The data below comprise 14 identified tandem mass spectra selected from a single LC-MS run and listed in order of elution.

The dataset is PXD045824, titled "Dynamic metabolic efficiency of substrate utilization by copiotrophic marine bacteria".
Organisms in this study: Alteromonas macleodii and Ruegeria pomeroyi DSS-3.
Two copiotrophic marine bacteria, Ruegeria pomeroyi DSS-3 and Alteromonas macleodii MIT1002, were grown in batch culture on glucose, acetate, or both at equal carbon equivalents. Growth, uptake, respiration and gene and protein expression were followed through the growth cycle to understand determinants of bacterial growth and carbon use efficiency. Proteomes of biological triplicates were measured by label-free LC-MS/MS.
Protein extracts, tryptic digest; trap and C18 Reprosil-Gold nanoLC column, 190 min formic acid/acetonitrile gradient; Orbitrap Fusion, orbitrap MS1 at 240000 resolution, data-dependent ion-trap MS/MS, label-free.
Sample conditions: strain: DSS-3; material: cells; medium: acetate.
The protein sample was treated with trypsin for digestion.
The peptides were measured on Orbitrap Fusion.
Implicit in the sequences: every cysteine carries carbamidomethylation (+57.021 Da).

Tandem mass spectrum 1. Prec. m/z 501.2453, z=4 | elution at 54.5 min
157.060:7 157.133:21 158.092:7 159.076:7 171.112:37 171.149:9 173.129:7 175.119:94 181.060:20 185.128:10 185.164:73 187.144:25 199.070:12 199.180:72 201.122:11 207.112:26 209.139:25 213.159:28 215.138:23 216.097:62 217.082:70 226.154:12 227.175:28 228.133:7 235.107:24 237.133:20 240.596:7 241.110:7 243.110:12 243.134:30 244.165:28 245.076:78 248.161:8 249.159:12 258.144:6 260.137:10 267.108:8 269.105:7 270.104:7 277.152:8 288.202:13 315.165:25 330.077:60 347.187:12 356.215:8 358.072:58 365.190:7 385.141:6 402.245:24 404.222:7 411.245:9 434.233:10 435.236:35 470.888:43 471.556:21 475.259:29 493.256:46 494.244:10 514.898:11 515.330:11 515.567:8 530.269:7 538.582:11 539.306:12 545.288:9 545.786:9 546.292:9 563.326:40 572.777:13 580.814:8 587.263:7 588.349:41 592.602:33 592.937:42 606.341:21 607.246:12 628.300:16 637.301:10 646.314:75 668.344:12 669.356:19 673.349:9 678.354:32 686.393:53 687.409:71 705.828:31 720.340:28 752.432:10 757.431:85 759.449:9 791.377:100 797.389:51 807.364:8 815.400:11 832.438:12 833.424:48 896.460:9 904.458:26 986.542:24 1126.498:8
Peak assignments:
175.119: y1
435.236: y3
563.326: y4
678.354: y5
572.777: y10++
637.301: y11++
705.828: y12++
470.888: y12+++
592.602: y15+++
227.175: b2
365.190: b6++
158.092: y1-NH3
628.300: y11-H2O++
199.180: a2
592.937: y15+++ isotope
Best hit: ILYAMHETGNGHDKPYR, 99%
Likely also present: DEAGNLNIR (2+), giving b2 245.076, y2 288.202, y3 402.245, y4 515.330, y6 686.393, y7 757.431

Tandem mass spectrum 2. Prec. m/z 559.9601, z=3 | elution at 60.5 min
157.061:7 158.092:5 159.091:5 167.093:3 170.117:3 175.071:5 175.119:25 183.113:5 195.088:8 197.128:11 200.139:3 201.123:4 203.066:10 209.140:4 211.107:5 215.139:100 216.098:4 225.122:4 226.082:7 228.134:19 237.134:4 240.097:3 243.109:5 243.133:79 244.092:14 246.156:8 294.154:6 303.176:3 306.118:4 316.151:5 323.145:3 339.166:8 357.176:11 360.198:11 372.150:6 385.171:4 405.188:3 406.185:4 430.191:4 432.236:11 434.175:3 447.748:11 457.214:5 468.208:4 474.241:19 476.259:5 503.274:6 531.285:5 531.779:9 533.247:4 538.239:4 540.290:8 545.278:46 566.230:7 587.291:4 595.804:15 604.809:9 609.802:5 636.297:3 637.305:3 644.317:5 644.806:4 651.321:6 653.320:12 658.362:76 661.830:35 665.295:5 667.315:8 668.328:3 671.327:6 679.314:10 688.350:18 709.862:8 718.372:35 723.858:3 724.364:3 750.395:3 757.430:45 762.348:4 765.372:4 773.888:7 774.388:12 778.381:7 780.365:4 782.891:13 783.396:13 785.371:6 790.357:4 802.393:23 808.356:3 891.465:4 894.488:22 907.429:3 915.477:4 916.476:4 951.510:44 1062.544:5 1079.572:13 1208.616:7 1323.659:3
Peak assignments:
175.119: y1
303.176: y2
360.198: y3
474.241: y4
545.278: y5
658.362: y6
757.430: y7
894.488: y8
447.748: y8++
951.510: y9
476.259: y9++
1079.572: y10
540.290: y10++
1208.616: y11
604.809: y11++
661.830: y12++
718.372: y13++
782.891: y14++
243.133: b2
688.350: b13++
158.092: y1-NH3
457.214: y4-NH3
1062.544: y10-NH3
531.779: y10-NH3++
595.804: y11-H2O++
653.320: y12-NH3++
709.862: y13-NH3++
773.888: y14-H2O++
225.122: b2-H2O
651.321: b12-NH3++
215.139: a2
167.093: internal-GH-CO
195.088: internal-GH
200.139: internal-IN-CO
209.140: internal-HV-CO
216.098: internal-NE-CO
226.082: internal-NE-H2O
228.134: internal-IN
237.134: internal-HV
243.109: internal-ANG
244.092: internal-NE
294.154: internal-GHV
323.145: internal-QGH
339.166: internal-EIN-H2O
357.176: internal-EIN
372.150: internal-NEQ
783.396: y14++ isotope
Best hit: IEINEQGHVLANGQR, 99%

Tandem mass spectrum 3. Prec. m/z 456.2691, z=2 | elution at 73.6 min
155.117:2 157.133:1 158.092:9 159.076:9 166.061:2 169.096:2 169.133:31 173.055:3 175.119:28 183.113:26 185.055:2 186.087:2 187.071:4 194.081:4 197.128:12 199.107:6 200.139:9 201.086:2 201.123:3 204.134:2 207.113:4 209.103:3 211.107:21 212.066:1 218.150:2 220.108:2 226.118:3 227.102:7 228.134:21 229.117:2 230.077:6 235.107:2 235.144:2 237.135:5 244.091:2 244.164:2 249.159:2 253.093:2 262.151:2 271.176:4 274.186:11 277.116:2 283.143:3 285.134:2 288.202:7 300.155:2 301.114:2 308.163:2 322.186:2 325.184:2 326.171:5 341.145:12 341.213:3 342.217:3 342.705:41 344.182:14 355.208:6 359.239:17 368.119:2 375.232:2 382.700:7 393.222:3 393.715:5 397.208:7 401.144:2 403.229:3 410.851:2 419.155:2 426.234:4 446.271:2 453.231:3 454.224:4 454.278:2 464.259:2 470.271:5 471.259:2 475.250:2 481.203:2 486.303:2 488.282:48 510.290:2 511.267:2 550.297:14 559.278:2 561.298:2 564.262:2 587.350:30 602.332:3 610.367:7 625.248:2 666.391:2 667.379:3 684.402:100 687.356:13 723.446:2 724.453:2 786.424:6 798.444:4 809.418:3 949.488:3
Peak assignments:
175.119: y1
288.202: y2
359.239: y3
488.282: y4
587.350: y5
684.402: y6
342.705: y6++
798.444: y7
228.134: b2
325.184: b3
158.092: y1-NH3
271.176: y2-NH3
470.271: y4-H2O
471.259: y4-NH3
666.391: y6-H2O
667.379: y6-NH3
211.107: b2-NH3
308.163: b3-NH3
200.139: a2
169.133: internal-PV-CO
197.128: internal-PV
201.086: internal-EA
201.123: internal-VE-CO
229.117: internal-VE
300.155: internal-VEA
326.171: internal-PVE
397.208: internal-PVEA
510.290: internal-PVEAL
Best hit: LNPVEALR, 99%
Likely also present: GGDNAYVHFEVR (3+), giving b3 230.077, y2 274.186, y3 403.229, y4 550.297, y5 687.356, y6 786.424, y7 949.488

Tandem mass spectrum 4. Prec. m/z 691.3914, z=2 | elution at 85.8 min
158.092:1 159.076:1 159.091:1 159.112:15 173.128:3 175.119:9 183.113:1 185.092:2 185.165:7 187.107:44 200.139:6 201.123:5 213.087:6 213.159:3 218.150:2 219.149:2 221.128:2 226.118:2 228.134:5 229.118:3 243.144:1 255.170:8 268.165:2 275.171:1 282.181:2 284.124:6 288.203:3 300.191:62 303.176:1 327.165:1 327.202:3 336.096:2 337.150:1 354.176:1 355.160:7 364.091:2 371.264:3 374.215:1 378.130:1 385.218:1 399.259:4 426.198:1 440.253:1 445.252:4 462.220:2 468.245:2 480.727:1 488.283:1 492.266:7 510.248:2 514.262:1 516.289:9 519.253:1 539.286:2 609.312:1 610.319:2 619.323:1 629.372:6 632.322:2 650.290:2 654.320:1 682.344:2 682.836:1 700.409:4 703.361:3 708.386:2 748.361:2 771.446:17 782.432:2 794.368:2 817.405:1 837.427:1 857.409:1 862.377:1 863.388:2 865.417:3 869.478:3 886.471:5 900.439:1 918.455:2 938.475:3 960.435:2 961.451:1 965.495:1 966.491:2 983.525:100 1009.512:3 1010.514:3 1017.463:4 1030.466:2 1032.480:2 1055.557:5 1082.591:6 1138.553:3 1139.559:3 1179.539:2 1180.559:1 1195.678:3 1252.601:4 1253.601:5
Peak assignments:
175.119: y1
303.176: y2
374.215: y3
445.252: y4
516.289: y5
629.372: y6
700.409: y7
771.446: y8
886.471: y9
983.525: y10
492.266: y10++
1082.591: y11
1195.678: y12
187.107: b2
300.191: b3
399.259: b4
158.092: y1-NH3
966.491: y10-NH3
282.181: b3-H2O
159.112: a2
371.264: a4
185.092: internal-PD-CO
185.165: internal-VL-CO
213.087: internal-PD
213.159: internal-VL
284.124: internal-PDA
327.202: internal-AAIA
355.160: internal-PDAA
468.245: internal-PDAAI
Best hit: SVLVPDAAIAAAQR, 99%
Likely also present: MGFDRPLTHGPDEMAELR (3+), giving y2 288.203, y4 488.283, y5 619.323, y6 748.361, b7 817.405, y7 863.388, y9 1017.463

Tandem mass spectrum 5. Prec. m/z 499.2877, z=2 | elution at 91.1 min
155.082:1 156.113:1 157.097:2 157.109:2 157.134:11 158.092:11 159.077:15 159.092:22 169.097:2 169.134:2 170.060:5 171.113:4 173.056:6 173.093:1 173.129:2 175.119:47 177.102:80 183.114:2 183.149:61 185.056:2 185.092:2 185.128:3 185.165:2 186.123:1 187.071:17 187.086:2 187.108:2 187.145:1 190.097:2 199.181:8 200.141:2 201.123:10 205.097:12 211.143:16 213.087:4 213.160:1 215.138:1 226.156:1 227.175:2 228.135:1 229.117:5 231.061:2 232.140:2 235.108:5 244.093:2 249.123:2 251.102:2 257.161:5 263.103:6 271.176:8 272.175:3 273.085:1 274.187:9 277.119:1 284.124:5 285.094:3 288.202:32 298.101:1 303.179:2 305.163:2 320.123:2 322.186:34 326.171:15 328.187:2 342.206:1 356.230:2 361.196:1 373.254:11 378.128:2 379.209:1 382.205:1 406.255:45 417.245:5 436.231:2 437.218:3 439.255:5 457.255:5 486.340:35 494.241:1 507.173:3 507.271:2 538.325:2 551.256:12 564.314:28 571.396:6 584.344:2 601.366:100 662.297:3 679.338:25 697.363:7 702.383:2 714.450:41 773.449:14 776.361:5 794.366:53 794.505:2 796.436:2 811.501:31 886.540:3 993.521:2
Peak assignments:
175.119: y1
274.187: y2
373.254: y3
486.340: y4
601.366: y5
714.450: y6
811.501: y7
406.255: y7++
187.071: b2
284.124: b3
157.109: y1-H2O
158.092: y1-NH3
257.161: y2-NH3
356.230: y3-NH3
584.344: y5-NH3
159.077: a2
326.171: internal-DPI
328.187: internal-DLV
439.255: internal-PIDL
538.325: internal-PIDLV
Best hit: ADPIDLVVR, 99%
Likely also present: GFDDFELR (2+), giving b2 205.097, y2 288.202, b3 320.123, y3 417.245, y4 564.314, y5 679.338, y6 794.366

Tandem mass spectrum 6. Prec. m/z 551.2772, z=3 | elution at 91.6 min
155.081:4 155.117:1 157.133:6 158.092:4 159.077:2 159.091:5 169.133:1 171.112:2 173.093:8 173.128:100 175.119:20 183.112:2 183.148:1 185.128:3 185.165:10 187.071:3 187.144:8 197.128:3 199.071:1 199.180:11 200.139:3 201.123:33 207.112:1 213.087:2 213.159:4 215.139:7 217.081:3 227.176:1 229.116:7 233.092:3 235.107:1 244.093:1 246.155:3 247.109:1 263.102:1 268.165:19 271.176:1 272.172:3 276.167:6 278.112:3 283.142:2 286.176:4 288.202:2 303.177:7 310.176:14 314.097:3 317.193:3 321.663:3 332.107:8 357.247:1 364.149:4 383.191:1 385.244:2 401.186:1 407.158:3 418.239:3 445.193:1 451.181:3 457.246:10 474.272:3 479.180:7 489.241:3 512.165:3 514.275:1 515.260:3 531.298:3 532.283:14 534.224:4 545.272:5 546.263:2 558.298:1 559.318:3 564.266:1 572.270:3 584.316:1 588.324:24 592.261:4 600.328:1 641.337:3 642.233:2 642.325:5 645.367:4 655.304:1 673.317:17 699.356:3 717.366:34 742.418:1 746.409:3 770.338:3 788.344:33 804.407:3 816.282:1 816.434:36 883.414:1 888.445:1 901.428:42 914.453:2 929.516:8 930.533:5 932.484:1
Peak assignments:
175.119: y1
246.155: y2
317.193: y3
418.239: y4
532.283: y5
645.367: y6
746.409: y7
932.484: y9
278.112: b2
407.158: b3
158.092: y1-NH3
514.275: y5-H2O
515.260: y5-NH3
545.272: precursor-H2O+++
Best hit: YNELSIGETLNTAAR, 90%
Likely also present: SLIDTDFYK (2+), giving b2 201.123, y2 310.176, y3 457.246, y4 572.270, y5 673.317, y6 788.344, y7 901.428

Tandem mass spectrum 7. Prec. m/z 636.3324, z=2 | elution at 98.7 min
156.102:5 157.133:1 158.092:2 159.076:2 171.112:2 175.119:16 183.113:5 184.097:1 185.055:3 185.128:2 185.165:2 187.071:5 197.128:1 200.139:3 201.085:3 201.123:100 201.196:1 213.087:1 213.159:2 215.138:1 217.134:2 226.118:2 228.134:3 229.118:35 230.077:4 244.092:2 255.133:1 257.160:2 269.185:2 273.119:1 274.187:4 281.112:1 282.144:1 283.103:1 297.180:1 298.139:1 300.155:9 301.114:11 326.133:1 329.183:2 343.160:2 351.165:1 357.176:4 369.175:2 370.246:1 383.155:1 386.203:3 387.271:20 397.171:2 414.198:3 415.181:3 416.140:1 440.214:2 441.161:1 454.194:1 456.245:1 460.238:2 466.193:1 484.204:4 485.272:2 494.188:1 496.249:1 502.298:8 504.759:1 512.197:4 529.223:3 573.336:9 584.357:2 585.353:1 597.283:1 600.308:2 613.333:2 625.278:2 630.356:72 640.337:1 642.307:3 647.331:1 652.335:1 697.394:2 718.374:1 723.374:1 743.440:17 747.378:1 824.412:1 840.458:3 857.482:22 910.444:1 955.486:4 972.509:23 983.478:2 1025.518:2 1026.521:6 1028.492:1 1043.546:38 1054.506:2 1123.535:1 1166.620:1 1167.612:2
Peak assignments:
175.119: y1
274.187: y2
387.271: y3
502.298: y4
573.336: y5
630.356: y6
743.440: y7
857.482: y8
972.509: y9
1043.546: y10
229.118: b2
300.155: b3
415.181: b4
529.223: b5
642.307: b6
158.092: y1-NH3
257.160: y2-NH3
370.246: y3-NH3
485.272: y4-NH3
613.333: y6-NH3
840.458: y8-NH3
955.486: y9-NH3
1026.521: y10-NH3
282.144: b3-H2O
397.171: b4-H2O
512.197: b5-NH3
625.278: b6-NH3
201.123: a2
157.133: internal-IA-CO
159.076: internal-AD-CO
171.112: internal-LG
185.128: internal-IA
185.165: internal-LV-CO
187.071: internal-AD
200.139: internal-NL-CO
213.159: internal-LV
228.134: internal-NL
230.077: internal-DN
244.092: internal-GAD
301.114: internal-ADN
343.160: internal-DNL
357.176: internal-LGAD
414.198: internal-IADN
Best hit: DIADNLGADLVR, 99%

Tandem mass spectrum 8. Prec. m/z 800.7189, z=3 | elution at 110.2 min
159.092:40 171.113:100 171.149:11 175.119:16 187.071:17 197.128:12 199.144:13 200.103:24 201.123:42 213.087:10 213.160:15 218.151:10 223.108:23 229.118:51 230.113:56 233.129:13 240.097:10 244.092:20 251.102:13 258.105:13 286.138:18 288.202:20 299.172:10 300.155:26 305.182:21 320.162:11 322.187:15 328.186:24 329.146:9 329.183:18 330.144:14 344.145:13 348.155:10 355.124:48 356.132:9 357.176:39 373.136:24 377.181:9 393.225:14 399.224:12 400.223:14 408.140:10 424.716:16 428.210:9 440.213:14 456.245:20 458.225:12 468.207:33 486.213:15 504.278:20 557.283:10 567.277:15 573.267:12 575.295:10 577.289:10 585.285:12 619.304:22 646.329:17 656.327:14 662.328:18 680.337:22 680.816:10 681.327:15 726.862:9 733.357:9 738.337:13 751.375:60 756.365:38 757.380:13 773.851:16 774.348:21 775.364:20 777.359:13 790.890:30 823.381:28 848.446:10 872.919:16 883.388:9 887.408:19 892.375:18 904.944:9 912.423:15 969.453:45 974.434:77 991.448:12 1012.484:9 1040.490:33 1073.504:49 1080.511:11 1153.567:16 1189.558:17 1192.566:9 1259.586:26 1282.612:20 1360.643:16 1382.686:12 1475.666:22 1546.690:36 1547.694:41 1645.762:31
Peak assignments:
218.151: y2
305.182: y3
504.278: y5
619.304: y6
756.365: y7
887.408: y8
974.434: y9
1073.504: y10
1259.586: y11
1360.643: y12
680.816: y12++
1475.666: y13
738.337: y13++
1546.690: y14
773.851: y14++
1645.762: y15
823.381: y15++
872.919: y16++
171.113: b2
300.155: b3
357.176: b4
428.210: b5
656.327: b7
201.123: y2-NH3
329.183: a4
244.092: internal-GAD
286.138: internal-VEG
328.186: internal-DLV
373.136: internal-EGAD
399.224: internal-ADLV
159.092: W immonium
774.348: y14++ isotope
1547.694: y14 isotope
Best hit: AVEGADLVVADTWVSMHDAQSAK, 99%
Likely also present: ALHATADAPYSYEDIGAAVELAGHEASAGGQR (4+), giving y1 175.119, b3 322.187, b4 393.225, y7 646.329, b7 680.337, b8 751.375, y8 775.364, y9 912.423, y10 969.453, y11 1040.490, y12 1153.567, y13 1282.612

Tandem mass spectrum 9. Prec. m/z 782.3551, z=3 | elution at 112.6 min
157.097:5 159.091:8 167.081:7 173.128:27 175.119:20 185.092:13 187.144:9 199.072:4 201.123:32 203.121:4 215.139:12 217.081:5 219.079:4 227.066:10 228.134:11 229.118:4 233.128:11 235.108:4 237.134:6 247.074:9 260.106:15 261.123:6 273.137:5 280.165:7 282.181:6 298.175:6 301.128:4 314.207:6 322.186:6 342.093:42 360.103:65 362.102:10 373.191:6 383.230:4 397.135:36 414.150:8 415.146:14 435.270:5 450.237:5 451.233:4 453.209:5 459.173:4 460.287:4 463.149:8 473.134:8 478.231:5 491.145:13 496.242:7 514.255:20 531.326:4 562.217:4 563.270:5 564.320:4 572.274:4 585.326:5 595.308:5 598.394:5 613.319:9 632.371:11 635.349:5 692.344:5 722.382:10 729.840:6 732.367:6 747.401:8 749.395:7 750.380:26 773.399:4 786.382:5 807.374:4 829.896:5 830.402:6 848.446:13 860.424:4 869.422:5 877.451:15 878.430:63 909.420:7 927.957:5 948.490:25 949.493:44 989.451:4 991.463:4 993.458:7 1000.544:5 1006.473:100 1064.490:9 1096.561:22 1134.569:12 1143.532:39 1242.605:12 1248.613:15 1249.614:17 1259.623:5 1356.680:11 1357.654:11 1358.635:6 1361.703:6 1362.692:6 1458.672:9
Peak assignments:
175.119: y1
451.233: y3
909.420: y7
1006.473: y8
1143.532: y9
572.274: y9++
1242.605: y10
1458.672: y12
729.840: y12++
786.382: y13++
829.896: y14++
878.430: y15++
927.957: y16++
360.103: b3
491.145: b4
989.451: y8-NH3
563.270: y9-H2O++
869.422: y15-H2O++
227.066: b2-H2O
342.093: b3-H2O
473.134: b4-H2O
217.081: a2
463.149: a4
280.165: internal-PSI-H2O
298.175: internal-PSI
362.102: internal-DDM
453.209: internal-TDVH
613.319: internal-PSITDV
159.091: W immonium
830.402: y14++ isotope
Best hit: EDDMVPSITDVHPSANWFER, 99%
Likely also present: TVINWAQNAEIFR (2+), giving b2 201.123, b3 314.207, y2 322.186, y3 435.270, y5 635.349, y6 749.395, y7 877.451, y8 948.490, y9 1134.569, y10 1248.613, y11 1361.703

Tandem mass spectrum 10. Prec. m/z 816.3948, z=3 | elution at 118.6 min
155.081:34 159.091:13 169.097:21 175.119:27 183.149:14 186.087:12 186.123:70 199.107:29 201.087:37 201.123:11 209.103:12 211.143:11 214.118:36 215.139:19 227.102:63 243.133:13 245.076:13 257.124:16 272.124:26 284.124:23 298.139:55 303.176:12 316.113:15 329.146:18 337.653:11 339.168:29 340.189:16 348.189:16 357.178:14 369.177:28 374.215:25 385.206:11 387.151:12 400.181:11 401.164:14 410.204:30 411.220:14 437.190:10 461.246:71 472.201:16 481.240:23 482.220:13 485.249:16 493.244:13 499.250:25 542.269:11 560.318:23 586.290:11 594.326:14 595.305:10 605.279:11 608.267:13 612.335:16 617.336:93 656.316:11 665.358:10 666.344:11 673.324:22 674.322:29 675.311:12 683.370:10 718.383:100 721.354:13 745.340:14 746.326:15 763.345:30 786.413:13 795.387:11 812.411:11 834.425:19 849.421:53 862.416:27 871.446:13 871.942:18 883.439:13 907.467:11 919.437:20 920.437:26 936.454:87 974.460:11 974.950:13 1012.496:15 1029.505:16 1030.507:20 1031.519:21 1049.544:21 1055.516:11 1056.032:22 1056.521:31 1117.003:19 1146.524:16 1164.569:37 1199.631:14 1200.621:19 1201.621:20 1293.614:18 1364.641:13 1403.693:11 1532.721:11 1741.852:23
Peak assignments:
175.119: y1
303.176: y2
374.215: y3
461.246: y4
560.318: y5
617.336: y6
718.383: y7
849.421: y8
936.454: y9
1049.544: y10
1164.569: y11
1293.614: y12
1364.641: y13
243.133: b2
357.178: b3
499.250: b5
612.335: b6
683.370: b7
812.411: b8
883.439: b9
1012.496: b10
919.437: y9-NH3
1031.519: y10-H2O
674.322: y13-NH3++
339.168: b3-H2O
410.204: b4-H2O
481.240: b5-H2O
482.220: b5-NH3
594.326: b6-H2O
595.305: b6-NH3
665.358: b7-H2O
666.344: b7-NH3
795.387: b8-NH3
215.139: a2
186.087: internal-NA
201.087: internal-AE
201.123: internal-LS
245.076: internal-ED
257.124: internal-NAA
272.124: internal-AEA
316.113: internal-AED
385.206: internal-ALAE
387.151: internal-AAED
401.164: internal-AEAE
Best hit: ELNAALAEAEAAEDLSMTGVSAQR, 99%

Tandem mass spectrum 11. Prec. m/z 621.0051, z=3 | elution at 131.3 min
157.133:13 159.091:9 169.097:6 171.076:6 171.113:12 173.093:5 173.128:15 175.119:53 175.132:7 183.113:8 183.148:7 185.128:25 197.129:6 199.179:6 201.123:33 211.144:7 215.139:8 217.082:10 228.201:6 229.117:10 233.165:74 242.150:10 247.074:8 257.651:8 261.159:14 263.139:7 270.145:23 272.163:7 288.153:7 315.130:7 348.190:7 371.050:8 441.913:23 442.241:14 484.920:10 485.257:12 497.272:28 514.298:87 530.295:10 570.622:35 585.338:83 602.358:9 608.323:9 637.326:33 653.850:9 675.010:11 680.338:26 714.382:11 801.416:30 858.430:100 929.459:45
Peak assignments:
175.119: y1
514.298: y4
257.651: y4++
585.338: y5
714.382: y6
801.416: y7
858.430: y8
929.459: y9
261.159: b2
348.190: b3
497.272: y4-NH3
530.295: b5-H2O
233.165: a2
157.133: internal-IA-CO
169.097: internal-AP
173.128: internal-LS-CO
183.113: internal-LS-H2O
183.148: internal-PL-CO
185.128: internal-IA
201.123: internal-LS
211.144: internal-PL
217.082: internal-SE
242.150: internal-LAG
270.145: internal-LSS-H2O
272.163: internal-IAS
288.153: internal-LSS
Best hit: FLSSIIASLAGSEAPLER, 99%

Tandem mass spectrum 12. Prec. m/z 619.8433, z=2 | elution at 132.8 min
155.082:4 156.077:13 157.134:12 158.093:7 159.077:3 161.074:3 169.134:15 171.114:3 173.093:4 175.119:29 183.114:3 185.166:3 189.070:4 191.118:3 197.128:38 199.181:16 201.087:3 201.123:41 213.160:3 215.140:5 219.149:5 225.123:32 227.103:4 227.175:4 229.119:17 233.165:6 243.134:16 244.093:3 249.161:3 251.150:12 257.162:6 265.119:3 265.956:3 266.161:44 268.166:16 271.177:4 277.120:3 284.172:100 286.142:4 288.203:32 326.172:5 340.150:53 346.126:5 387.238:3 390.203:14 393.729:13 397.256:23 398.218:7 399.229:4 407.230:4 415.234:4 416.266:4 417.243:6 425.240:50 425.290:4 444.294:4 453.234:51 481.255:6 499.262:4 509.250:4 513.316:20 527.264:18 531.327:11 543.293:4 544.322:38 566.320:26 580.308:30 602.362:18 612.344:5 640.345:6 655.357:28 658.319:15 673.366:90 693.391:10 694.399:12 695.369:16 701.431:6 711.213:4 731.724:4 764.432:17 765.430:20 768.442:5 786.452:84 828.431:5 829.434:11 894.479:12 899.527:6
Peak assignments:
284.172: y2
397.256: y3
544.322: y4
673.366: y5
786.452: y6
393.729: y6++
899.527: y7
225.123: b2
340.150: b3
453.234: b4
566.320: b5
266.161: y2-H2O
655.357: y5-H2O
768.442: y6-H2O
197.128: a2
425.240: a4
199.181: internal-LL-CO
201.123: internal-LD-CO
215.140: internal-LE-CO
227.175: internal-LL
229.119: internal-LD
243.134: internal-LE
251.150: internal-IH
277.120: internal-EF
390.203: internal-LEF
398.218: internal-FIH
527.264: internal-EFIH
Best hit: [Gln->pyro-Glu]-QLDLLEFIHK, 99%
Likely also present: FVEAGKLDGAAAITEDALVASGLVR (4+), giving y1 175.119, y4 444.294, y5 531.327, y6 602.362, y7 701.431

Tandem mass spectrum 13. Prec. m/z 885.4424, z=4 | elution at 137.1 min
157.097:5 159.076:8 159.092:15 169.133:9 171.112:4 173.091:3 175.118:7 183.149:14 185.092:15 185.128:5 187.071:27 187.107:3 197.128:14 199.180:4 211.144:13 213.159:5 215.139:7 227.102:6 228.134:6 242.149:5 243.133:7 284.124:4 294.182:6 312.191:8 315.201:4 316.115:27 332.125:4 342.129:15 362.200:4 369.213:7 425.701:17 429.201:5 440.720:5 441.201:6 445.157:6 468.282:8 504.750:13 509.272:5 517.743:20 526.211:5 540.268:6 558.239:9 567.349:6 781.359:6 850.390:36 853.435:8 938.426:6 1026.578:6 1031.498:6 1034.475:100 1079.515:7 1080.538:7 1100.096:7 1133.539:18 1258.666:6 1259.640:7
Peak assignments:
362.200: y4
509.272: y5
850.390: y8
425.701: y8++
1034.475: y10
517.743: y10++
1133.539: y11
187.071: b2
316.115: b3
429.201: b4
558.239: b5
853.435: b8
187.107: y2-NH3
173.091: y4-NH3++
159.076: a2
157.097: internal-GV
169.133: internal-PV-CO
183.149: internal-LP-CO
185.092: internal-SP
197.128: internal-PV
211.144: internal-LP
213.159: internal-VL
215.139: internal-IT
227.102: internal-EP
243.133: internal-EI
294.182: internal-PIT-H2O
312.191: internal-PIT
342.129: internal-PED
369.213: internal-PITG
441.201: internal-PEDV
468.282: internal-PITGV
526.211: internal-PSPED
567.349: internal-PITGVV
159.092: W immonium
Best hit: GEEIEPVVTWGTSPEDVLPITGVVPSPEDFTGGK, 90%

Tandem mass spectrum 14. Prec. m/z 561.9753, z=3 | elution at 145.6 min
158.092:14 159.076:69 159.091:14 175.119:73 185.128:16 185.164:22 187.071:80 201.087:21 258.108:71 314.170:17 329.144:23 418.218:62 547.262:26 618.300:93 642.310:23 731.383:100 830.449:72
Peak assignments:
175.119: y1
418.218: y3
547.262: y4
618.300: y5
731.383: y6
830.449: y7
187.071: b2
258.108: b3
329.144: b4
642.310: b7
158.092: y1-NH3
159.076: a2
185.128: internal-AL
201.087: internal-AE
314.170: internal-LAE
159.091: W immonium
Best hit: DAAALAELVVLAEGWR, 99%